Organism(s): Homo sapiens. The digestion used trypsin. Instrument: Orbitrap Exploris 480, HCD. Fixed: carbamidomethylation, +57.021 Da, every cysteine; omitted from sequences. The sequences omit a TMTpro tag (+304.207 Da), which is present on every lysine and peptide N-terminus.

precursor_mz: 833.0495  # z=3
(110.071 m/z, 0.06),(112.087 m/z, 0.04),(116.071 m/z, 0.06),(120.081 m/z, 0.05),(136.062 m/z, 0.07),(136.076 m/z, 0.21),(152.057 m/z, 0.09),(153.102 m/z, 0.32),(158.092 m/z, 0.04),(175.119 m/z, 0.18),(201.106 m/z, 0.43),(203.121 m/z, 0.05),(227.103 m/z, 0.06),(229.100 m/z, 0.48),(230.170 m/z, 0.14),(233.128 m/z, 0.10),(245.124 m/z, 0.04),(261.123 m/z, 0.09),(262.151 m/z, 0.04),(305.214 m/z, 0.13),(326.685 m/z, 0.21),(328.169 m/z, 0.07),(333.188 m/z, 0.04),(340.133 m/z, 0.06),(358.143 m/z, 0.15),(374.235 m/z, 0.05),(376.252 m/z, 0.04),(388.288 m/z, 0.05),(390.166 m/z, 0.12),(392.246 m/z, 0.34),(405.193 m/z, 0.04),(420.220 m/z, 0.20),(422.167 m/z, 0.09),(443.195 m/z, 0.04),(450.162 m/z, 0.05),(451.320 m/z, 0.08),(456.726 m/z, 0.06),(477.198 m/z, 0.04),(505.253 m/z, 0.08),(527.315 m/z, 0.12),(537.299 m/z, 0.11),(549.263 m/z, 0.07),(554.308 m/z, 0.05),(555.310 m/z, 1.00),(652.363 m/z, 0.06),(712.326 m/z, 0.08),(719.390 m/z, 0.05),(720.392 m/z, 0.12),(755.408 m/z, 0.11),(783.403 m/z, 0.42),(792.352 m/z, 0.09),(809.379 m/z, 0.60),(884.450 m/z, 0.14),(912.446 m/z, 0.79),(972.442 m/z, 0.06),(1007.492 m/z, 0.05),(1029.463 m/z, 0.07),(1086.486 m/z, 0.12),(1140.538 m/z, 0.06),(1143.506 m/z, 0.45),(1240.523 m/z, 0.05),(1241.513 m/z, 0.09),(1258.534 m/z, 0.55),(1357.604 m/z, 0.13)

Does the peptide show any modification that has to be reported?
Yep: deamidation on N9.

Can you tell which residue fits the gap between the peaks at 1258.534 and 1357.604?
The distance between the peaks is 99.070, which fits the residue mass of valine (V), 99.068.

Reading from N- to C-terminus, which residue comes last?
Residue: arginine (R).

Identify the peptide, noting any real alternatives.
SYPMEPMVN[Deamidated]GGGYPYESASR, probability 99%

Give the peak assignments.
y1	175.119
y2	262.151
y3	333.188
y4	420.220
y5	549.263
y6	712.326
y7	809.379
y7^2	405.193
y8	972.442
y9	1029.463
y10	1086.486
y11	1143.506
y12	1258.534
y13	1357.604
b1	392.246
b2	555.310
b3	652.363
b4	783.403
b5	912.446
b7	1140.538
y1-NH3	158.092
y2-NH3	245.124
y7-NH3	792.352
y12-H2O	1240.523
y12-NH3	1241.513
b2-H2O	537.299
a2	527.315
a4	755.408
a5	884.450
internal PM-CO	201.106
internal EP	227.103
internal PM	229.100
internal YP-CO	233.128
internal YP	261.123
internal PMV	328.169
internal PME-H2O	340.133
internal PME	358.143
internal PYE	390.166
internal PMVN[Deamidated]	443.195
internal PYES	477.198
imm. R-NH3	112.087
imm. Y	136.076
intact tag	305.214

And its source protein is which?
Tensin-1 (TNS1, Q9HBL0), residues 672 to 691.

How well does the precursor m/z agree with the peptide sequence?
Expected m/z 833.0493; deviation +0.2 ppm.